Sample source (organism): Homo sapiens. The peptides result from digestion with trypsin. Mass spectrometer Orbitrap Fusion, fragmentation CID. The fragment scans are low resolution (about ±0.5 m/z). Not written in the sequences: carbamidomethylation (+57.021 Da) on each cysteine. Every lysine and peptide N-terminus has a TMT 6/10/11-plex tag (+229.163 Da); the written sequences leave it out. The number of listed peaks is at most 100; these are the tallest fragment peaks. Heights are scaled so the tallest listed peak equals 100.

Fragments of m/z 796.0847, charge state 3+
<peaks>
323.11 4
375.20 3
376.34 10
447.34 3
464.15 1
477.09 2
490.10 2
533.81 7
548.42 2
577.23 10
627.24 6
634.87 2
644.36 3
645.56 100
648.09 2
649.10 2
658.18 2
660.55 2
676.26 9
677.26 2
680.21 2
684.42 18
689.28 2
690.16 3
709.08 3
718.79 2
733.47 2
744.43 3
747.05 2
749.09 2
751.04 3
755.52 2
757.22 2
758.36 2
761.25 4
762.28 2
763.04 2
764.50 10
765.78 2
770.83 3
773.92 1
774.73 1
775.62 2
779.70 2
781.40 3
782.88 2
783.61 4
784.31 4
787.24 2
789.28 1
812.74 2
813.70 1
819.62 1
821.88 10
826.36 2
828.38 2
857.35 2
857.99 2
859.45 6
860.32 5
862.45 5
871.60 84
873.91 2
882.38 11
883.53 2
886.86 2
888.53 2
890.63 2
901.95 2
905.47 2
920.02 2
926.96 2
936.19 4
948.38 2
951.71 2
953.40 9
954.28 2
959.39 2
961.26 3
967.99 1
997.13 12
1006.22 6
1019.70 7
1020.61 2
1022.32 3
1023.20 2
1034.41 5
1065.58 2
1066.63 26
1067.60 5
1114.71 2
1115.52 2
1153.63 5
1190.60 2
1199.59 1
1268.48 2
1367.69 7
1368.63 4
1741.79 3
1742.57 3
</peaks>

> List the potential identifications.
#1 SFGDFVALSDVCDVPTAK, confident, 99%

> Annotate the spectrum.
376.34 [y1], 447.34 [y2], 645.56 [y4], 859.45 [y6], 1019.70 [y7], 882.38 [b6], 953.40 [b7], 1066.63 [b8], 1153.63 [b9], 577.23 [b9^2], 1268.48 [b10], 634.87 [b10^2], 1367.69 [b11], 684.42 [b11^2], 764.50 [b12^2], 821.88 [b13^2], 1741.79 [b14], 871.60 [b14^2], 1006.22 [b17^2], 862.45 [b14-H2O^2], 997.13 [b17-H2O^2], 883.53 [b6 M+1], 954.28 [b7 M+1], 1020.61 [y7 M+1], 1067.60 [b8 M+1], 1368.63 [b11 M+1]